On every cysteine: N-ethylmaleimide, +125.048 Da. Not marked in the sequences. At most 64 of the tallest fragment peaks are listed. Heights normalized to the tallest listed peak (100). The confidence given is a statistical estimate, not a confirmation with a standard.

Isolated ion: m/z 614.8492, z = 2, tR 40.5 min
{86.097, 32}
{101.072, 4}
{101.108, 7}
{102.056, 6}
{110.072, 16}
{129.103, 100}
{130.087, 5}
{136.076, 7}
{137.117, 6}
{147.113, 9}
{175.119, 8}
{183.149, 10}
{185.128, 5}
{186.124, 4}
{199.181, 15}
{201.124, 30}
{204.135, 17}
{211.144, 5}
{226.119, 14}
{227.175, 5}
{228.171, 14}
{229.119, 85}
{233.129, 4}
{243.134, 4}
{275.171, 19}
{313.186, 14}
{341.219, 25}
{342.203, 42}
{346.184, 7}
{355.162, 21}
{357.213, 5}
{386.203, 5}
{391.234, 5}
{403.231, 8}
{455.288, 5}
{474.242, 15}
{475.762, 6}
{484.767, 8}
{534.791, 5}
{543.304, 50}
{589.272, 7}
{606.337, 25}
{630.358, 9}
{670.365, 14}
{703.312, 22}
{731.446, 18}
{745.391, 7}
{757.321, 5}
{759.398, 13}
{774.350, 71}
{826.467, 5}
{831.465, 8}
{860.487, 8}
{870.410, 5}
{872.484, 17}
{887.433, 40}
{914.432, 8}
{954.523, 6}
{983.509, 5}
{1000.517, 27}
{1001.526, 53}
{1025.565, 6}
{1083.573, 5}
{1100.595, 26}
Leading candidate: KVQ(+0.98)LENIQAGK
ID confidence: 0.99
PTMs: deamidation on Q3
Monoisotopic mass: 1227.6823 Da
Explained intensity: 44%
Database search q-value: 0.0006
From protein: T-complex protein 1 subunit gamma (CCT3, P48605)
Position in protein: 22-32
Taxon: Drosophila melanogaster
Observed mass: 1227.684 Da
Marked peaks:
86.097: Imm-L/I
101.072: Imm-Q
101.108: a1
102.056: Imm-E
129.103: y1-H2O
130.087: y1-NH3
147.113: y1
186.124: y2-H2O
204.135: y2
211.144: b2-NH3
228.171: b2
275.171: y3
313.186: internal IQA
342.203: internal VQ(+0.98)L
357.213: b3
386.203: y4-NH3
403.231: y4
606.337: p-NH3 2+
630.358: y6
759.398: y7
826.467: b7
872.484: y8
954.523: b8
983.509: y9-H2O
1001.526: y9
1025.565: b9
1083.573: y10-NH3
1100.595: y10

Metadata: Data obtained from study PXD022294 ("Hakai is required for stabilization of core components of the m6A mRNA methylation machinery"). Biological source: Drosophila melanogaster. Conditions of this sample: strain: S2R+; material: cells; silac mix: Hakai knockdown (heavy) vs lacZ control knockdown (light), forward. Digestion enzyme: trypsin. Mass spectrometer Q Exactive Plus, fragmentation HCD.